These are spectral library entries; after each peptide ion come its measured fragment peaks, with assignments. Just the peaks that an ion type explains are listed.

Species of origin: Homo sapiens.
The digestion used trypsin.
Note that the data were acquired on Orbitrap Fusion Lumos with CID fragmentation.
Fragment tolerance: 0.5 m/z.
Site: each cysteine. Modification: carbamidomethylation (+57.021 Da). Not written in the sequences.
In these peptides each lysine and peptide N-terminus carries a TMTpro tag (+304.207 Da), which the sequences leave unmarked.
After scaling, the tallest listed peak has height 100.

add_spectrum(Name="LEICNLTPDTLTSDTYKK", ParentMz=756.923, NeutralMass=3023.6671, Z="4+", peak_list={939.10: (100, "y11^2+"), 626.48: (68, "y11^3+"), 1148.70: (32, "b7"), 989.56: (23, "y12^2+"), 451.37: (22, "y1"), 725.99: (21, "y7^2+"), 660.46: (17, "b3"), 574.42: (16, "y4^2+"), 1149.66: (14, "b7 isotope"), 675.46: (12, "y6^2+"), 442.40: (12, "y2^2+"), 1047.67: (11, "b6"), 934.51: (10, "b5"), 778.97: (9, "b11-H2O^2+"), 631.94: (8, "y5^2+"), 782.46: (8, "y8^2+"), 820.50: (7, "b4"), 547.41: (5, "b2"), 935.54: (4, "b5 isotope"), 1048.61: (3, "b6 isotope"), 452.39: (3, "y1 isotope")})
Assignment confidence: 0.99

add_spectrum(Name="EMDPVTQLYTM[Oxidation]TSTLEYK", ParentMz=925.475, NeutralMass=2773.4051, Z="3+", peak_list={743.51: (100, "y3"), 614.52: (96, "y2"), 451.37: (68, "y1"), 1007.54: (57, "b15-H2O^2+"), 744.46: (47, "y3 isotope"), 615.45: (33, "y2 isotope"), 865.98: (25, "b12^2+"), 856.58: (25, "y4"), 1081.06: (23, "b16^2+"), 1381.81: (21, "b9"), 900.48: (20, "b13-H2O^2+"), 452.36: (19, "y1 isotope"), 1218.68: (16, "b8"), 680.30: (15, "b3"), 957.58: (14, "y5"), 876.50: (13, "b5"), 1044.66: (13, "y6"), 951.02: (13, "b14-H2O^2+"), 1105.57: (13, "b7 or y16^2+"), 725.47: (13, "y3-H2O"), 806.48: (9, "b11-H2O^2+"), 1045.70: (9, "y6 isotope"), 1145.63: (8, "y7"), 1146.77: (7, "y7 isotope"), 1072.12: (6, "b16-H2O^2+")})
Assignment confidence: 0.99

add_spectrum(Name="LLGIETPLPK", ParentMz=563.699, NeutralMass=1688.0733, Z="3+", peak_list={548.46: (100, "y2"), 557.92: (54, "parent-H2O^3+"), 379.86: (46, "y4^2+"), 931.60: (46, "b6"), 505.87: (45, "b7-H2O^2+"), 466.35: (31, "b6^2+"), 549.35: (26, "y2 isotope"), 274.77: (24, "y2^2+"), 758.60: (16, "y4"), 514.84: (15, "b7^2+"), 571.61: (14, "b8^2+"), 932.58: (14, "b6 isotope"), 451.38: (10, "y1"), 830.59: (10, "b5"), 1141.82: (8, "b8"), 430.30: (8, "y5^2+"), 415.83: (7, "b5^2+"), 701.51: (7, "b4"), 759.59: (7, "y4 isotope"), 619.93: (6, "b9^2+"), 913.66: (5, "b6-H2O"), 661.49: (3, "y3"), 831.49: (3, "b5 isotope"), 1142.87: (3, "b8 isotope"), 914.73: (2, "b6-H2O isotope"), 418.30: (2, "b1"), 452.19: (2, "y1 isotope")})
Assignment confidence: 0.99

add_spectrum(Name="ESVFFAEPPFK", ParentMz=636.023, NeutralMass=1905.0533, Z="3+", peak_list={396.79: (100, "y4^2+"), 1114.66: (48, "b7"), 1115.62: (17, "b7 isotope"), 792.52: (14, "y4"), 451.35: (13, "y1"), 493.47: (11, "b6^2+"), 557.89: (11, "b7^2+"), 461.31: (6, "y5^2+"), 793.52: (6, "y4 isotope"), 598.53: (5, "y2"), 695.55: (4, "y3"), 985.65: (3, "b6"), 914.60: (3, "b5"), 767.47: (3, "b4"), 696.48: (2, "y3 isotope")})
Assignment confidence: 0.99

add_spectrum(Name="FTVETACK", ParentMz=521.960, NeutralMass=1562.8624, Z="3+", peak_list={468.29: (100, "b6-H2O^2+"), 611.43: (90, "y2"), 516.17: (79, "parent-H2O^3+"), 477.24: (58, "b6^2+"), 451.39: (46, "y1"), 306.24: (32, "y2^2+"), 506.13: (27, "y6^2+"), 392.26: (18, "y4^2+"), 612.48: (17, "y2 isotope"), 953.55: (14, "b6"), 341.70: (13, "y3^2+"), 781.47: (12, "b4"), 557.74: (12, "b7^2+"), 882.48: (6, "b5"), 682.40: (5, "y3"), 424.36: (4, "a1"), 954.39: (3, "b6 isotope"), 883.54: (3, "b5 isotope"), 782.46: (3, "b4 isotope")})
Assignment confidence: 0.99